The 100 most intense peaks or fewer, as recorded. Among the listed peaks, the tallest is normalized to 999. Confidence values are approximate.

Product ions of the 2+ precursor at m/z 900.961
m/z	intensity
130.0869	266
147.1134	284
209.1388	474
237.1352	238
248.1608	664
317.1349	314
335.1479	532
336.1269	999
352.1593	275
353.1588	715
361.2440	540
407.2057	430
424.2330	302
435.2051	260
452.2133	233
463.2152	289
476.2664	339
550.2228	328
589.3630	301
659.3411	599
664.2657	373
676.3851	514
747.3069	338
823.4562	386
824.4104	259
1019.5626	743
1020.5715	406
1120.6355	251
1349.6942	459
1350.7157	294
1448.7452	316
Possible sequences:
#1 QSHVDNTPVFSLDLTK [near certain, 99%]
Mods: none | Calculated mass: 1799.9054 Da | Share of listed intensity explained: 83% | Bond coverage: 11 of 15 | Taxon: Streptococcus pneumoniae | Precursor neutral mass: 1799.907 Da | Stretches of unproven order: Q1-H3, D5-N6, P8-V9
Labelled peaks: 147.1134 y1; 248.1608 y2; 361.2440 y3; 476.2664 y4; 589.3630 y5; 676.3851 y6; 823.4562 y7; 1019.5626 y9; 1120.6355 y10; 1349.6942 y12; 1448.7452 y13; 353.1588 b3; 130.0869 y1-NH3; 335.1479 b3-H2O; 336.1269 b3-NH3; 435.2051 b4-NH3; 550.2228 b5-NH3; 664.2657 b6-NH3; 209.1388 internal HV-CO; 237.1352 internal HV; 352.1593 internal HVD; 463.2152 internal FSLD; 659.3411 internal PVFSLD; 1020.5715 y9 iso1

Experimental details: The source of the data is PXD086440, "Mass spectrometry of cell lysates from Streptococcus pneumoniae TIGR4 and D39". Species in the dataset: Streptococcus pneumoniae TIGR4 and Streptococcus pneumoniae D39. Digestion enzyme: trypsin. Instrument of acquisition: Q Exactive HF.